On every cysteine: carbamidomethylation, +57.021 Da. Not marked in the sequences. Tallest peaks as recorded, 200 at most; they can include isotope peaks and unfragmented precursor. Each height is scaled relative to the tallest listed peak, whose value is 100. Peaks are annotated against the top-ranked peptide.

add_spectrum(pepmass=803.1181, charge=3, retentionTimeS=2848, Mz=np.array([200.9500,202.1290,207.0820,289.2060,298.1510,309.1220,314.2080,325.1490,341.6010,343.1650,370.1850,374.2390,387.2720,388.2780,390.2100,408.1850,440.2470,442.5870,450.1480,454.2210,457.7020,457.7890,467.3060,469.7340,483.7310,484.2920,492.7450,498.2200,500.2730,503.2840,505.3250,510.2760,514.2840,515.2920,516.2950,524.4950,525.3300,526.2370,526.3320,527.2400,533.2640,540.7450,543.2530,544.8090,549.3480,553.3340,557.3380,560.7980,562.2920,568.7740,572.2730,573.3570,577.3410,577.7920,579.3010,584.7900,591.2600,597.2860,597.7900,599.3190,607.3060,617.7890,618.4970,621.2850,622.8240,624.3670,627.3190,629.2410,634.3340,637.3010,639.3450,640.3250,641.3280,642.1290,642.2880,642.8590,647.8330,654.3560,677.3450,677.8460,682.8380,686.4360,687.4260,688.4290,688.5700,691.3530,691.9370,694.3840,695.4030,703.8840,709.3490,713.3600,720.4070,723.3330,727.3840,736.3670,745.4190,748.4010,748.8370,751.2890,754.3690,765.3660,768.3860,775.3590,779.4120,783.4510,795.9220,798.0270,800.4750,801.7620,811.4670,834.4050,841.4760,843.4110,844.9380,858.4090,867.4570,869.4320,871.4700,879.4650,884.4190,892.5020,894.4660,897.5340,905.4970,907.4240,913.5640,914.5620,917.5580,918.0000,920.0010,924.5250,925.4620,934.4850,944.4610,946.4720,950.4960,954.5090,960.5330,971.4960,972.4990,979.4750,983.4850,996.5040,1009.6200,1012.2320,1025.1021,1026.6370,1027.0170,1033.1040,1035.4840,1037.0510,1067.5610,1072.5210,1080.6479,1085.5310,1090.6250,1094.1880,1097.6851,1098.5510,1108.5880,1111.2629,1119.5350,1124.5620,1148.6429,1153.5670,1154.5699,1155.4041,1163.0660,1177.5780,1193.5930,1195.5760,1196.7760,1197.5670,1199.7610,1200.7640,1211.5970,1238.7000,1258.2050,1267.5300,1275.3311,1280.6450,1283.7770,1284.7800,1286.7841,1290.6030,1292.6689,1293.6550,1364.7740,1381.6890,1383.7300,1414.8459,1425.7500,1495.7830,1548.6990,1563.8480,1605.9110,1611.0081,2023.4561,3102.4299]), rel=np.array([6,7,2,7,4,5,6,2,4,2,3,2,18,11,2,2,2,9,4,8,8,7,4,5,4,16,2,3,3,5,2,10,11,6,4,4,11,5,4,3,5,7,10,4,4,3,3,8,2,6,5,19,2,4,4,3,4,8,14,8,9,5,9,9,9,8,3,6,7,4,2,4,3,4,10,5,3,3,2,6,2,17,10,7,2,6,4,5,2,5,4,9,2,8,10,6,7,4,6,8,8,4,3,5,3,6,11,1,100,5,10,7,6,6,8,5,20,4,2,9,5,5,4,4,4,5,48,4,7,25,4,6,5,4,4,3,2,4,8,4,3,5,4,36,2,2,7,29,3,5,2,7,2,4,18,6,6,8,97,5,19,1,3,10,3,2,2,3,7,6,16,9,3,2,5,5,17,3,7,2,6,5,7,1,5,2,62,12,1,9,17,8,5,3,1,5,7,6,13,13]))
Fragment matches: 387.2720 = y3 | 573.3570 = y4 | 686.4360 = y5 | 800.4750 = y6 | 913.5640 = y7 | 1026.6370 = y8 | 1097.6851 = y9 | 549.3480 = y9++ | 1196.7760 = y10 | 1283.7770 = y11 | 1033.1040 = y18++ | 343.1650 = b3 | 754.3690 = b7 | 867.4570 = b8 | 996.5040 = b9 | 1124.5620 = b10 | 1211.5970 = b11 | 1381.6890 = b13 | 783.4510 = y6-NH3 | 1009.6200 = y8-NH3 | 1080.6479 = y9-NH3 | 325.1490 = b3-H2O | 736.3670 = b7-H2O | 979.4750 = b9-NH3 | 1193.5930 = b11-H2O | 1292.6689 = b12-H2O | 1293.6550 = b12-NH3 | 314.2080 = internal SLL | 914.5620 = y7 isotope | 1284.7800 = y11 isotope
Assignment: VENPNSLLEQSVALLNLWVIR, very high
PTMs: none
Molecular formula: C109H179N29O32
Monoisotopic mass: 2406.3271 Da
Mass error: +2.2 ppm
Backbone bonds with an ion: 13 of 20
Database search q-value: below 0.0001
From protein: Ankyrin-1 (ANK1, P16157)
Species: Homo sapiens
Precursor neutral mass: 2406.332 Da

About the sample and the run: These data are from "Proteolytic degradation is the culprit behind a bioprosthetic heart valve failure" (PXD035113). The sample derives from Homo sapiens. The protein sample was treated with trypsin for digestion. Acquired on maXis.